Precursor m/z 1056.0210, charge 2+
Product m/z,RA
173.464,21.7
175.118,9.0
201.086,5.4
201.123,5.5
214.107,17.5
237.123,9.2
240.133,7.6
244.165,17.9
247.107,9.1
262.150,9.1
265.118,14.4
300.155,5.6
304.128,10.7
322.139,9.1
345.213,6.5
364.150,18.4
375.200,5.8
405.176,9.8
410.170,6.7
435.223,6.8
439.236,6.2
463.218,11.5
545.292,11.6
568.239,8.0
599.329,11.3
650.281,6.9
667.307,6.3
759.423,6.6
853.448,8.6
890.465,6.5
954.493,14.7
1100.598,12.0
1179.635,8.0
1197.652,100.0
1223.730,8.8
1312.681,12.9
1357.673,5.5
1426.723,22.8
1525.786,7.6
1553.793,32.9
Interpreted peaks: 244.165 (y2 +PK) | 345.213 (y3 +T) | 545.292 (y5 +AE) | 759.423 (y7 +TI) | 890.465 (y8 +M) | 1100.598 (y10 +PL) | 1197.652 (y11 +P) | 599.329 (y11^2) | 1312.681 (y12 +D) | 1426.723 (y13 +N) | 1525.786 (y14 +V) | 265.118 (b2 +YT) | 1179.635 (y11-18) | 247.107 (b2-18) | 410.170 (b3-18) | 568.239 (b5-18) | 667.307 (b6-18) | 237.123 (a2) | 201.086 (internal-AE) | 201.123 (internal-TV) | 304.128 (internal-TYG-18) | 322.139 (internal-TYG) | 439.236 (internal-PPLM)
Ranking:
  YTYGTVNDPPLMTIAETPK 0.99
Modified residues: none; Molecular formula: C95H147N21O31S; Precursor mass error: -0.9 ppm; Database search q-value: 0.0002; Neutral mass: 2110.027 Da

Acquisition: The protease here was trypsin. Setup: Orbitrap Fusion, HCD.